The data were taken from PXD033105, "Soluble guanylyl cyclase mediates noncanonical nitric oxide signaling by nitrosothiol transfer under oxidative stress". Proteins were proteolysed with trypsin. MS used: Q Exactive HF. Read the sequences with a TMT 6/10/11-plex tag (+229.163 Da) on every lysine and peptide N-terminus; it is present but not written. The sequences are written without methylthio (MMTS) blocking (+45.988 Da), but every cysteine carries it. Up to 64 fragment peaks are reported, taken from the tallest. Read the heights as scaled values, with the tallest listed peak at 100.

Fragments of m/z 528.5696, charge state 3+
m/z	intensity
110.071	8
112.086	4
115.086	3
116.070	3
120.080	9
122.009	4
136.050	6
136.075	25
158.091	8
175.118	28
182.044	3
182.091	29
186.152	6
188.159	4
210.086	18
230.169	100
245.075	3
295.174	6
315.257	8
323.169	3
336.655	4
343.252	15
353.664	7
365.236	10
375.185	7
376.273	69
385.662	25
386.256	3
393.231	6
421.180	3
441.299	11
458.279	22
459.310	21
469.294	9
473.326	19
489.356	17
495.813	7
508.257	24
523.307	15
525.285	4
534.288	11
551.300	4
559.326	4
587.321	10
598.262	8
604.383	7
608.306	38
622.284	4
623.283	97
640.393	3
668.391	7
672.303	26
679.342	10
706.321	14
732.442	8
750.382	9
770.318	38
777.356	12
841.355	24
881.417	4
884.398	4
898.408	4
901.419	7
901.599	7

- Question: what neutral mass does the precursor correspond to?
  Mass (neutral) 1582.687 Da, computed as (m/z − 1.00728) × 3.

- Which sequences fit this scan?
  YDDM[Oxidation]AACM[Oxidation]K
Confidence in the match: very strong, 99%
Other contenders: none

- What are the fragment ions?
    376.27 y1
  523.31 y2
  672.30 y3
  336.66 y3(2+)
  393.23 b1
  508.26 b2
  623.28 b3
  770.32 b4
  841.36 b5
  459.31 y2-64
  608.31 y3-64
  679.34 y4-64
  750.38 y5-64
  706.32 b4-64
  777.36 b5-64
  365.24 a1
  136.08 imm(Y)
  230.17 whole tag

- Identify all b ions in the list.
  b1, b2, b3, b4 and b5.

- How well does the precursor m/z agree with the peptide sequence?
  Referenced to the computed m/z of 528.5708, the error is -2.3 ppm.